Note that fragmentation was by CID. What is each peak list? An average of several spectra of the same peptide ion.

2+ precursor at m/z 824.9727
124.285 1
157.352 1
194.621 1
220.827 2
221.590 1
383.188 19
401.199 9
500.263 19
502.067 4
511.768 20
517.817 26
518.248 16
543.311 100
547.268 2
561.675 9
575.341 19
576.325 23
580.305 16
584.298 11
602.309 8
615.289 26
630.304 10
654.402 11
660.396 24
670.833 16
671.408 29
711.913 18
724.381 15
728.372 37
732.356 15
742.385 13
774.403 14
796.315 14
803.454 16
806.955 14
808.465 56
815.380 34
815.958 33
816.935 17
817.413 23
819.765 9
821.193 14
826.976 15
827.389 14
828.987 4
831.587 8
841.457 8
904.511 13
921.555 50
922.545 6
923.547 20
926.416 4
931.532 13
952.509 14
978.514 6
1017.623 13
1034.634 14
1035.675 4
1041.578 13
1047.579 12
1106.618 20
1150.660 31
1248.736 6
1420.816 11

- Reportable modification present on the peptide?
  None to report.

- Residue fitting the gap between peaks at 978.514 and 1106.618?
  The observed gap, 128.104, agrees with the residue mass of lysine (K), 128.095.

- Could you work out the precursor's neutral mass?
  Neutral mass = 2 × (m/z − 1.00728) = 1647.931 Da.

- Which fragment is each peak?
  y5 = 543.31; y6 +K = 671.41; y7 +H = 808.47; y8 +I = 921.56; y9 +L = 1034.63; y9++ = 517.82; y10++ +D = 575.34; y11 +V = 1248.74; y12++ +A = 660.40; y13 +T = 1420.82; b4 = 401.20; b5 +V = 500.26; b6 +D = 615.29; b7 +L = 728.37; b8 +I = 841.46; b9 +H = 978.51; b10 +K = 1106.62; y6-NH3 = 654.40; y8-NH3 = 904.51; y9-NH3 = 1017.62; b4-H2O = 383.19; precursor-H2O++ = 815.96; y8 isotope = 922.55

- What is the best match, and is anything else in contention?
  VETAVDLIHKPTGIR
Probability correct: 99%
Not ruled out: nothing close

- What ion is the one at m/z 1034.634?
  The m/z 1034.634 peak is y9, meaning the last 9 residues (LIHKPTGIR), charge 1+.

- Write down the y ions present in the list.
  y5, y6, y7, y8, y9, y10, y11, y12 and y13.

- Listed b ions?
  b4, b5, b6, b7, b8, b9 and b10.